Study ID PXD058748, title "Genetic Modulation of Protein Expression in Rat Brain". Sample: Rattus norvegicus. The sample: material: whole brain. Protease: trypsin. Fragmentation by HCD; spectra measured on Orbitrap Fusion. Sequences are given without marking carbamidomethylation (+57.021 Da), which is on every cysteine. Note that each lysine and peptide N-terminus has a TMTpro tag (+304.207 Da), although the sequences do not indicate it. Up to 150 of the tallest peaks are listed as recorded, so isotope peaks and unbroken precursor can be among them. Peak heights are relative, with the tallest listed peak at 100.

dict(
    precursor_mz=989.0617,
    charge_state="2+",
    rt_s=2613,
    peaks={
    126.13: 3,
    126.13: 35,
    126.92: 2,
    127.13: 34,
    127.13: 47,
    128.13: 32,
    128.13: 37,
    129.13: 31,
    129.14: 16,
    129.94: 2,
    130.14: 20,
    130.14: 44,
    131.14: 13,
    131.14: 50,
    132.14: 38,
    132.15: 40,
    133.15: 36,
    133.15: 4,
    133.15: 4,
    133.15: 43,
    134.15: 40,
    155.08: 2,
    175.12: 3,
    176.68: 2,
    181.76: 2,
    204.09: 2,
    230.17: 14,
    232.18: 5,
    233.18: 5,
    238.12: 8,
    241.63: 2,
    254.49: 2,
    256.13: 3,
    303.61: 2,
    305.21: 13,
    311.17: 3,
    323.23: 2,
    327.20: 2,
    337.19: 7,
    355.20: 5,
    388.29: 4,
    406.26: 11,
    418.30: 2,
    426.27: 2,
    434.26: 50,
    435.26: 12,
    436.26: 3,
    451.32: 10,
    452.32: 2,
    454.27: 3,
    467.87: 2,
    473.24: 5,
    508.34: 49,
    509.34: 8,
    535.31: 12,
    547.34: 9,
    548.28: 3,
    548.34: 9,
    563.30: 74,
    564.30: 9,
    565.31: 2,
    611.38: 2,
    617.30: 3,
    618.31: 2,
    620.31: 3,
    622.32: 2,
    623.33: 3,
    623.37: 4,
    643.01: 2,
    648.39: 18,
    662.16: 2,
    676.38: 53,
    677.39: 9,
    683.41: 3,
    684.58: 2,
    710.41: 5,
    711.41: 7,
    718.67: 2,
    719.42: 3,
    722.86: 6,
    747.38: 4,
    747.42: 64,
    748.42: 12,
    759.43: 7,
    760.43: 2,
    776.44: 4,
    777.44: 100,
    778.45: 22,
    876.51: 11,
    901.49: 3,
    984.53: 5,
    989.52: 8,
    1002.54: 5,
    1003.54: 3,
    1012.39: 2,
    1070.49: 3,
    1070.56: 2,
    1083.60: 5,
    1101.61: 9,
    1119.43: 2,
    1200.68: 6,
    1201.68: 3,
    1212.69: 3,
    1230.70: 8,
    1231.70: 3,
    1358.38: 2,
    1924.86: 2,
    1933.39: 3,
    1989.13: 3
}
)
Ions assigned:
- 126.13: reporter ion
- 126.13: reporter ion
- 127.13: reporter ion
- 127.13: reporter ion
- 128.13: reporter ion
- 128.13: reporter ion
- 129.13: reporter ion
- 129.14: reporter ion
- 130.14: reporter ion
- 130.14: reporter ion
- 131.14: reporter ion
- 131.14: reporter ion
- 132.14: reporter ion
- 132.15: reporter ion
- 133.15: reporter ion
- 133.15: reporter ion
- 133.15: reporter ion
- 133.15: reporter ion
- 134.15: reporter ion
- 155.08: internal PG
- 238.12: internal PGT-H2O
- 256.13: internal PGT
- 305.21: intact tag
- 355.20: internal PGTV
- 406.26: a1
- 434.26: b1
- 435.26: b1 isotope
- 451.32: y1
- 452.32: y1 isotope
- 454.27: internal PGTVV
- 508.34: y2
- 509.34: y2 isotope
- 535.31: a2
- 563.30: b2
- 564.30: b2 isotope
- 565.31: b2 2nd isotope
- 623.37: y3
- 648.39: a3
- 676.38: b3
- 677.39: b3 isotope
- 719.42: a4
- 747.42: b4
- 748.42: b4 isotope
- 759.43: y5-H2O
- 760.43: y5-H2O isotope
- 777.44: y5
- 778.45: y5 isotope
- 876.51: y6
- 901.49: b6
- 984.53: b7-H2O
- 1002.54: b7
- 1003.54: b7 isotope
- 1083.60: b8-H2O
- 1101.61: b8
- 1200.68: b9
- 1201.68: b9 isotope
- 1212.69: y10-H2O
- 1230.70: y10
- 1231.70: y10 isotope
Peptide matches: {"EEIAPGTVVPGDGK": "99%"}
Mass error: +0.7 ppm
Cleavages seen: 11 of 13
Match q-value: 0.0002
Species: Rattus norvegicus
Observed mass: 1976.109 Da